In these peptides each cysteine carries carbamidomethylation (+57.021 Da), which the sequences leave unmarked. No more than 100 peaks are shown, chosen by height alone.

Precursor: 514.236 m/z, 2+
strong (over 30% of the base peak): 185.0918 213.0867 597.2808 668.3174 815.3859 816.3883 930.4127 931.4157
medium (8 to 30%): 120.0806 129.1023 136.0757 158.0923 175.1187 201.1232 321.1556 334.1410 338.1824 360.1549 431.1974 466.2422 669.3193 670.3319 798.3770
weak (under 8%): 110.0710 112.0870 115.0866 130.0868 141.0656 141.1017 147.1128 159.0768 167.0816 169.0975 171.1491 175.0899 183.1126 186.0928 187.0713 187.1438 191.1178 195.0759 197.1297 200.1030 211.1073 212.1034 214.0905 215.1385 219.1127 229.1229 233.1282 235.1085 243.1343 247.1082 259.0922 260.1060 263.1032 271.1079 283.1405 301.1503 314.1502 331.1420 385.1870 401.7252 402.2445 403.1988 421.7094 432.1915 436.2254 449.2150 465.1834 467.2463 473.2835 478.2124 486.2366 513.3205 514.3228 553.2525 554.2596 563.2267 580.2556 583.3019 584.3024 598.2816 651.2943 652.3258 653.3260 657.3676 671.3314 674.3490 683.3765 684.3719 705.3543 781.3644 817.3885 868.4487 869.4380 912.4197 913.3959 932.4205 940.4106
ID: PDFAMQYR
Certainty: confident, 99%
Theoretical neutral mass: 1026.4593 Da; Matched intensity: 75%; Bonds covered: 7 of 7; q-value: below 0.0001; Protein: Aldo/keto oxidoreductase, NADP-binding (mocA, Q1LAP0); Species: Cupriavidus metallidurans; Measured neutral mass: 1026.457 Da
Annotated peaks:
112.09 → imm. R-NH3
120.08 → imm. F
136.08 → imm. Y
158.09 → y1-NH3
175.12 → y1
185.09 → a2
186.09 → a2 isotope
191.12 → FA-CO internal
195.08 → b2-H2O
213.09 → b2
214.09 → b2 isotope
219.11 → FA internal
235.11 → DF-CO internal
260.11 → MQ internal
263.10 → DF internal
321.16 → y2-NH3
331.14 → AMQ internal
334.14 → DFA internal
338.18 → y2
360.15 → b3
449.22 → y3-NH3
465.18 → DFAM internal
466.24 → y3
467.25 → y3 isotope
478.21 → FAMQ internal
580.26 → y4-NH3
597.28 → y4
598.28 → y4 isotope
651.29 → y5-NH3
668.32 → y5
669.32 → y5 isotope
815.39 → y6
816.39 → y6 isotope
817.39 → y6 2nd isotope
930.41 → y7
931.42 → y7 isotope
932.42 → y7 2nd isotope

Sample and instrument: Sample from Cupriavidus metallidurans CH34. Cupriavidus metallidurans CH34 and its plasmid-free derivative AE104 were challenged with a toxic metal mix or starved of metals with EDTA and compared with untreated controls. Label-free bottom-up proteomics measured the proteome changes after 3 hours (1.5 cell duplications), in soluble and membrane fractions. Recorded for this sample: medium: Tris-buffered mineral salt medium with sodium gluconate. The proteins had been digested by trypsin. Mass spectrometer: Orbitrap Exploris 480. Fragmentation method: HCD.